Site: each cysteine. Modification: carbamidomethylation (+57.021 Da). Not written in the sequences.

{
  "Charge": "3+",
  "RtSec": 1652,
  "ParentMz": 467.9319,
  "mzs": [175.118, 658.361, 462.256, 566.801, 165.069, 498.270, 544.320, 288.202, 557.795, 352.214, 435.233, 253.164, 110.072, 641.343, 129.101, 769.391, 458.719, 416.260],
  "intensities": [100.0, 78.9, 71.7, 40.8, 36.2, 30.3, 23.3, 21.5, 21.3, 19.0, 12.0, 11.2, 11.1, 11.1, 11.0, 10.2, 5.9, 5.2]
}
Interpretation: LRHPTRSEHLR
Confidence: confident
PTMs: none; Calculated monoisotopic mass: 1400.7749 Da; Precursor error: -0.7 ppm; Intensity explained: 59%; Bonds covered: 4 of 10; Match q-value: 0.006; Organism: Pseudomonas putida; Observed mass: 1400.774 Da; Residues the ladder does not order: L1-R2, P4-H9
Peaks accounted for: 110.072 immonium H, 175.118 y1, 253.164 b2-NH3, 288.202 y2, 462.256 prec-NH3 3+, 498.270 y8 2+, 557.795 b9 2+, 566.801 y9 2+

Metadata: Source species: Pseudomonas putida KT2440. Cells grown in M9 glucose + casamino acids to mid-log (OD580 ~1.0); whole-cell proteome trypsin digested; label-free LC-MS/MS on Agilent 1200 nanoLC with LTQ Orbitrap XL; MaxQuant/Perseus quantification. Recorded for this sample: strain: PaW85 (KT2440 isogenic); material: whole cells; genotype: rluA deletion; medium: M9 glucose + casamino acids; time: mid-log phase. The peptides result from digestion with trypsin. Instrument = LTQ Orbitrap XL.